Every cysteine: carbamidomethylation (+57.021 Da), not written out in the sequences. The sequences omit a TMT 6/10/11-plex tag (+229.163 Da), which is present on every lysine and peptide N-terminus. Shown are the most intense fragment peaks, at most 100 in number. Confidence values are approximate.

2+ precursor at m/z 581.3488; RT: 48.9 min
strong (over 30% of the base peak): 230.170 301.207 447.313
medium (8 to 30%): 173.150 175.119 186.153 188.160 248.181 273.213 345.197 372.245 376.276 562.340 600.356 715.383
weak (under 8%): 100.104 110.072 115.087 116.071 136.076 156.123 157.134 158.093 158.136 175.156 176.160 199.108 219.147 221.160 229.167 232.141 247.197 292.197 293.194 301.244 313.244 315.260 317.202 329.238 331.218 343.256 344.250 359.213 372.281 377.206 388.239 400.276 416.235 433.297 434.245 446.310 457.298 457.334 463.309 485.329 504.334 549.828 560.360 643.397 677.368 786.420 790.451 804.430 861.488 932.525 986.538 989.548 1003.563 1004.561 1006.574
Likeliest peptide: AALDDAK
Assignment confidence: very strong, 99%
Other possibilities: none in contention
Calculated mass: 1160.6807 Da; Precursor mass error: +2.0 ppm; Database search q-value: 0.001; Neutral mass: 1160.683 Da; Residues the ladder does not order: none
Annotated peaks: intact tag (230.170), a1 (273.213), b1 (301.207), a2 (344.250), b2 (372.245), y1 (376.276), y2 (447.313), a3 (457.334), b3 (485.329), y3 (562.340), b4 (600.356), y4 (677.368), b5 (715.383), b6 (786.420), y5 (790.451), y6 (861.488)

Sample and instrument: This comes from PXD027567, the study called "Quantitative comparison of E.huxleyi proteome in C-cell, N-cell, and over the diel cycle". Sample from Emiliania huxleyi. Proteolytic enzyme: trypsin. The instrument in this experiment was Q Exactive HF; ions were fragmented by HCD.